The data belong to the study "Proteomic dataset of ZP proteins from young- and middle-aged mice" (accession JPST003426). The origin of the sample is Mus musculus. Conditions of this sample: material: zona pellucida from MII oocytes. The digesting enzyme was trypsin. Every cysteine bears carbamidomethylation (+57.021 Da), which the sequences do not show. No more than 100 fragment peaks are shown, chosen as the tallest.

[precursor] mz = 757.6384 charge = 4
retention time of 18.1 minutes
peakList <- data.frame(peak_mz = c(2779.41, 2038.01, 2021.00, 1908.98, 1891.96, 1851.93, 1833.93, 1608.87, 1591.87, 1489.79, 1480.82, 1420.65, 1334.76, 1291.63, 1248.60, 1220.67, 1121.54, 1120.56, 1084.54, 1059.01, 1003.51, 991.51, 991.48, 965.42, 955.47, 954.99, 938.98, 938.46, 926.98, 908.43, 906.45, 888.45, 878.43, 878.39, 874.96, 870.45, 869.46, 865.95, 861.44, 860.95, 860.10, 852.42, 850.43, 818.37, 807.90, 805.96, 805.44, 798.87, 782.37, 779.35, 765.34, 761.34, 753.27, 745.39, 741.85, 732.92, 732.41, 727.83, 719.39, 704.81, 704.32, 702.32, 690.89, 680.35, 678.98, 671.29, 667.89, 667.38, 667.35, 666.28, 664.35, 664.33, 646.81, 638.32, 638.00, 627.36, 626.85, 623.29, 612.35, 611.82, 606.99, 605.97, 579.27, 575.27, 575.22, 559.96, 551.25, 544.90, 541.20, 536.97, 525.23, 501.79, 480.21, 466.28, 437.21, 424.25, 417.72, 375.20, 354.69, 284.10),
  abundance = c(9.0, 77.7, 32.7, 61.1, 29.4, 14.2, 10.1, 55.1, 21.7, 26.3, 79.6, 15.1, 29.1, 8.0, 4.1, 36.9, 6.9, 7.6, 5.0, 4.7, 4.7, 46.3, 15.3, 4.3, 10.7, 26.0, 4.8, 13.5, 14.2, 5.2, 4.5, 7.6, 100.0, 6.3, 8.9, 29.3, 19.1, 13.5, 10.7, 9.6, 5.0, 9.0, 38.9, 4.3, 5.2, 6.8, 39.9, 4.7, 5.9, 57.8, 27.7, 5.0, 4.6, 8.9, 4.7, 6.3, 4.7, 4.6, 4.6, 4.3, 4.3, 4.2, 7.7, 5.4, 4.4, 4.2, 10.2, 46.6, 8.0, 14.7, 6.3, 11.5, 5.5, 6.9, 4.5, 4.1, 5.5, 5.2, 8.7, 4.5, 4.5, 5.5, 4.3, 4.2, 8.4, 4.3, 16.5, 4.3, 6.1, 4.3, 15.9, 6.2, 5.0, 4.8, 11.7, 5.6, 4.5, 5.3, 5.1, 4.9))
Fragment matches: 437.21 is b4, 536.97 is y13+++, 664.33 is b6, 667.38 is y11++, 732.41 is y12-NH3++, 732.92 is y12-NH3++ 13C, 860.95 is y14-NH3++, 869.46 is y14++, 954.99 is y16++, 1220.67 is y10, 1480.82 is y12, 1591.87 is y13-NH3, 1608.87 is y13, 1833.93 is y15-H2O, 1851.93 is y15, 1891.96 is y16-NH3, 1908.98 is y16, 2021.00 is y17-NH3, 2038.01 is y17
Suggested sequence: LGEHNINVLEGNEQFIDAANIIKHPK(glut)
Match probability: 20%
Competing matches: LGEHNINVLEGNEQFIDAANIIK(glut)HPK (15%)
Same sequence; the site is what is uncertain.